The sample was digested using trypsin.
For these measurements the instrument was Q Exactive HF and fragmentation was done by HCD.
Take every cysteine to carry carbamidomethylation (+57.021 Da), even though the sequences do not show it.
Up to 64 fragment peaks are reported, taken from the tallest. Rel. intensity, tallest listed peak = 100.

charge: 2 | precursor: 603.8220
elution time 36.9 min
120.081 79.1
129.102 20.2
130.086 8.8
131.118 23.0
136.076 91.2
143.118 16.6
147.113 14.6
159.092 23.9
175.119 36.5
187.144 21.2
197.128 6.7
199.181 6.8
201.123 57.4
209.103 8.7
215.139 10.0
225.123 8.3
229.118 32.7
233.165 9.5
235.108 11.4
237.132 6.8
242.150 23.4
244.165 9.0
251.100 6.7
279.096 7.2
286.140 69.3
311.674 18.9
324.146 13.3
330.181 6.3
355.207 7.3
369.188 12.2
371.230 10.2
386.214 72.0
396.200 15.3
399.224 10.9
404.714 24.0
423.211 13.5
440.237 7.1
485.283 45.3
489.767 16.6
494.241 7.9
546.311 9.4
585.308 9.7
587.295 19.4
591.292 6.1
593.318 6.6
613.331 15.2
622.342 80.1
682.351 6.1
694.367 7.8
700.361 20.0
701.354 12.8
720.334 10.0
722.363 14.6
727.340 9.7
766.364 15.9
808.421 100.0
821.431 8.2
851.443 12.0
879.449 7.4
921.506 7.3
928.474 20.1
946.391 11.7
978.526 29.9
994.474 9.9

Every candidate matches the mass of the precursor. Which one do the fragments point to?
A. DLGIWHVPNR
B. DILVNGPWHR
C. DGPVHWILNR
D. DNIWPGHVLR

Pick A, DLGIWHVPNR. Matched b and y ions per candidate: 17 for A, 6 for B, 2 for C and 2 for D.

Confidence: confident
Peak assignments:
* 159.092 = imm W
* 175.119 = y1
* 197.128 = int. VP
* 201.123 = a2
* 229.118 = b2
* 237.132 = int. HV
* 286.140 = b3
* 311.674 = y5++
* 324.146 = int. WH
* 369.188 = y3-NH3
* 371.230 = a4
* 386.214 = y3
* 396.200 = y6-NH3++
* 399.224 = b4
* 404.714 = y6++
* 423.211 = int. WHV
* 485.283 = y4
* 489.767 = y8++
* 546.311 = y9++
* 585.308 = b5
* 622.342 = y5
* 694.367 = a6
* 722.363 = b6
* 808.421 = y6
* 821.431 = b7
* 921.506 = y7
* 978.526 = y8